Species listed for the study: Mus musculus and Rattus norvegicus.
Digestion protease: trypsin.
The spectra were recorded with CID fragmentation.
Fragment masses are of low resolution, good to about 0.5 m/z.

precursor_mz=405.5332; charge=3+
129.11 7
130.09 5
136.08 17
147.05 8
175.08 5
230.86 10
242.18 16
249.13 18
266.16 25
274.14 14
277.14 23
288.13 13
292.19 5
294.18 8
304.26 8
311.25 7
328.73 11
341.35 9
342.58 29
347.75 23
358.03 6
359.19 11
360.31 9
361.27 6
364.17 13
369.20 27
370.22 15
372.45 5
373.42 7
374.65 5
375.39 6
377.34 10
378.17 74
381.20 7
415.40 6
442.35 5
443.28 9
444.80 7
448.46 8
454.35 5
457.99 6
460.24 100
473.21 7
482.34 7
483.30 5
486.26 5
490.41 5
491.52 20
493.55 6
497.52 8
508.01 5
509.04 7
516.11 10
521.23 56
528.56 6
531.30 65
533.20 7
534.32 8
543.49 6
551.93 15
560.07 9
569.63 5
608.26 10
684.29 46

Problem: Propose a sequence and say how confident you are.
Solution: RGGSYYAGEVR (confidence 0.99)

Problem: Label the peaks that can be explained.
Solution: 175.08 y1 | 274.14 y2 | 460.24 y4 | 230.86 y4^2 | 531.30 y5 | 266.16 y5^2 | 347.75 y6^2 | 521.23 b5 | 684.29 b6 | 342.58 b6^2 | 378.17 b7^2 | 369.20 b7-H2O^2 | 129.11 a1 | 136.08 immonium Y